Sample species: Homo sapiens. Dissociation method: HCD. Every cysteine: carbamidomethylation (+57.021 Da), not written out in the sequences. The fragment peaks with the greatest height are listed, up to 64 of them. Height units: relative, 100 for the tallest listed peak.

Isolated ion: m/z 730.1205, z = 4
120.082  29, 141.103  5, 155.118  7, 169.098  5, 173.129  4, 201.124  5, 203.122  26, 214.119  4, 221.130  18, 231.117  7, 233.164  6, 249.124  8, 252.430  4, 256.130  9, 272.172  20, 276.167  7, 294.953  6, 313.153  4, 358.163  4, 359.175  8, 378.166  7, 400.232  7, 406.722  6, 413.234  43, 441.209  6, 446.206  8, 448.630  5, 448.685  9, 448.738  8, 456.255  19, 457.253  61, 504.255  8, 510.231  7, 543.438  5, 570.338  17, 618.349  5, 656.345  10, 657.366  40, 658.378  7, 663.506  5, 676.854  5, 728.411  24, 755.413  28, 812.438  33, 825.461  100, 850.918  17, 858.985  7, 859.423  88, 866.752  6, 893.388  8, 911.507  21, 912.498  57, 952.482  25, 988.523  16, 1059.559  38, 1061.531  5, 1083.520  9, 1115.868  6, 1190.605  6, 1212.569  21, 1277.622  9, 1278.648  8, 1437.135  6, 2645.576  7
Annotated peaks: y2 = 272.172; y3 = 400.232; y4 = 457.253; y5 = 570.338; y6 = 657.366; y7 = 728.411; y8 = 825.461; y8(2+) = 413.234; y9 = 912.498; y10 = 1059.559; y11 = 1190.605; y12 = 1277.622; y17(2+) = 859.423; b2 = 231.117; b3 = 359.175; b4 = 446.206; b6 = 656.345; b7 = 755.413; b8 = 812.438; b9 = 911.507; y17-NH3(2+) = 850.918; a2 = 203.122; PA-CO internal = 141.103; PA internal = 169.098; VT-CO internal = 173.129; VT internal = 201.124; TPG internal = 256.130; QSP internal = 313.153; PGTGQ internal = 441.209; Imm-F = 120.082
Proposed sequence: VMQSPLVGVTSTPGTGQSMFSPASIGQPR
Estimated probability: 99%
Modifications: none
Error: +1.9 ppm
Explained intensity: 72%
Cleavages seen: 19 of 28
Source protein: Nucleoporin NUP35 (NUP35, Q8NFH5)
Residues: 118-146
Protein's organism: Homo sapiens